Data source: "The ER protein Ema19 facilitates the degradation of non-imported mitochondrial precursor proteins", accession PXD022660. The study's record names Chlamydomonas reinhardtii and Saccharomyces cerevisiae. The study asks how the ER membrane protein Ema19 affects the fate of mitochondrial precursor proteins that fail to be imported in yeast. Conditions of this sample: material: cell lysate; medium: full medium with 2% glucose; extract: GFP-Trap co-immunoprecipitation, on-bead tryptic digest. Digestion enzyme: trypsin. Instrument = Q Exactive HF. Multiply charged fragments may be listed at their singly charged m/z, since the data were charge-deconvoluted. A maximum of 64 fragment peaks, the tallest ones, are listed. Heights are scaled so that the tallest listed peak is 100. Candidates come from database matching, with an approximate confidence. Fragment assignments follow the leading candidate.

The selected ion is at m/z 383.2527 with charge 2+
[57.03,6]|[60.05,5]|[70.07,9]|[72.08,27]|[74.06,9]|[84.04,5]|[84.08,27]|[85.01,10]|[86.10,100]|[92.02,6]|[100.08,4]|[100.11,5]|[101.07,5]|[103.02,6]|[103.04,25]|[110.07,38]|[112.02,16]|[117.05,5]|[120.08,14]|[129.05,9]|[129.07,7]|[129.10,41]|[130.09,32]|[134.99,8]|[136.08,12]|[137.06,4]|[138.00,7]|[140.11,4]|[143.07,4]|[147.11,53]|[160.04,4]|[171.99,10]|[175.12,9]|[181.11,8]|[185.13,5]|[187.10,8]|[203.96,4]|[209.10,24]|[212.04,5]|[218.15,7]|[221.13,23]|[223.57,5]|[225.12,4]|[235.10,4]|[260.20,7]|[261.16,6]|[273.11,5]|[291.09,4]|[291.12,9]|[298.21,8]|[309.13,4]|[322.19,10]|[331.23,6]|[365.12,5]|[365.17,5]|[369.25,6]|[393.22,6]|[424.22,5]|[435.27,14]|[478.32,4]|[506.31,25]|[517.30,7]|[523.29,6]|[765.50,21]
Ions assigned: {"imm L/I": 86.10, "y1": 147.11, "y1-H2O": 129.10, "imm H": 110.07, "y1-NH3": 130.09, "imm K-NH3": 84.08, "b5": 506.31, "b2": 209.10, "precursor": 765.50, "b4": 435.27, "b3": 322.19, "int. ALL": 298.21, "a2": 181.11, "y2": 260.20, "y3": 331.23, "int. ALLA": 369.25, "int. AL": 185.13}
Suggested sequence: HALLAIK [90%]
Molecular formula: C36H64N10O8 | Share of listed intensity explained: 54% | Source protein: Bromodomain-containing factor 1 (BDF1, P35817) | Taxon: Saccharomyces cerevisiae | Observed mass: 764.491 Da | Order not fixed by the main ion series: H1-A2